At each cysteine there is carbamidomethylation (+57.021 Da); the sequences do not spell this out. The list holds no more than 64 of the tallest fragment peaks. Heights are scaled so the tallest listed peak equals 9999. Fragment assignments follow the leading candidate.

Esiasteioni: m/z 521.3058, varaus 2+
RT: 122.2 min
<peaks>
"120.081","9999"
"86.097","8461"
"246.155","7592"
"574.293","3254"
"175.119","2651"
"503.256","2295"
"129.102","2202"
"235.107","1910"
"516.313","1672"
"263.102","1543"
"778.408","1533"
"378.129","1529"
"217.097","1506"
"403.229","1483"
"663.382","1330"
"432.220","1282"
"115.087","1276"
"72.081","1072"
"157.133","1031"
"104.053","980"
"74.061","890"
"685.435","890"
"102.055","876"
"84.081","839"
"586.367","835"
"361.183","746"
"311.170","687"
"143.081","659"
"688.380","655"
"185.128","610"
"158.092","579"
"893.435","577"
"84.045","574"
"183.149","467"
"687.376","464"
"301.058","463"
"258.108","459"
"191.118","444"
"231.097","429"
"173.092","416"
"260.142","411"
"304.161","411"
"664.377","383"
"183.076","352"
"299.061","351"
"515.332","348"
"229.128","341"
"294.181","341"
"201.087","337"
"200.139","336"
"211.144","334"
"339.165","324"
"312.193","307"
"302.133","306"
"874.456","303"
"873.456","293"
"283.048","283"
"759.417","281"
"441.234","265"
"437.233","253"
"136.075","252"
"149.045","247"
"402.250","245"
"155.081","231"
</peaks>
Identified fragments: 175.12 (y1); 515.33 (y4); 586.37 (y5); 685.44 (y6); 201.09 (b2); 258.11 (b3); 158.09 (y1-NH3); 183.08 (b2-H2O); 339.17 (b4-H2O); 102.06 (a1); 173.09 (a2); 72.08 (Imm-V); 84.05 (Imm-E-H2O); 86.10 (Imm-L/I)
Peptide: EAGVVALLNR
Match probability: 0.99
Modifications: none
Molecular formula: C45H80N14O14
Error: -0.8 ppm
Matched intensity: 24%
Cleavages seen: 6 of 9
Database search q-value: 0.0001
Observed mass: 1040.597 Da
Order not shown by the fragments: E1-A2, L7-N9

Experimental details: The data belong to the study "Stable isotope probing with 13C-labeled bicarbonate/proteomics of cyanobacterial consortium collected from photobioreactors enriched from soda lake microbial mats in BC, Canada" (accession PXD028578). Sample conditions: organism: cyanobacterial consortium (Candidatus Phormidium alkaliphilum with heterotrophic bacteria); material: cell pellet; treatment: 13C-bicarbonate (2% 13C); setting: stirred photobioreactor, 16:8 h light:dark. Proteins were subjected to digestion with trypsin. Fragment spectra were generated by HCD and measured on Q Exactive.